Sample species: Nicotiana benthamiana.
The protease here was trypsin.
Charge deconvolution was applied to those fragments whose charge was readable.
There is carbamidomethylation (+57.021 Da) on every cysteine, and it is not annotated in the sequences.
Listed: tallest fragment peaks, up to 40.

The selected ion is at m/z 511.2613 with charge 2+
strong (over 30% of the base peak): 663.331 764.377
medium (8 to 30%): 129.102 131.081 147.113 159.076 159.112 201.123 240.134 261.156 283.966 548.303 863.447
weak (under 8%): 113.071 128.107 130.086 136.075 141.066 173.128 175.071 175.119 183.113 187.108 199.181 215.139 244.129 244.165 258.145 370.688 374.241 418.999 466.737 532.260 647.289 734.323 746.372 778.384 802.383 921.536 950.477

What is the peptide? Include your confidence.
{"ASVTDSSINK": "confident, 99%"}

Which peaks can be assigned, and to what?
{"y1-H2O": 129.102, "y1-NH3": 130.086, "a2": 131.081, "b2-H2O": 141.066, "y1": 147.113, "b2": 159.076, "internal SV-CO": 159.112, "internal VT-CO": 173.128, "internal SS": 175.071, "internal VT-H2O": 183.113, "internal SV": 187.108, "internal VT": 201.123, "b3-H2O": 240.134, "y2-NH3": 244.129, "b3": 258.145, "y2": 261.156, "y3": 374.241, "y9-H2O(2+)": 466.737, "y5": 548.303, "y6": 663.331, "y7-H2O": 746.372, "y7": 764.377, "y8": 863.447, "y9": 950.477}

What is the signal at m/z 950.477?
The ion at m/z 950.477 is y9, corresponding to the last 9 residues (SVTDSSINK), charge 1+.

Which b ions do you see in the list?
b2 and b3.

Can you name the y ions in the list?
y1, y2, y3, y5, y6, y7, y8 and y9.

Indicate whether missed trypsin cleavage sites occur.
None present.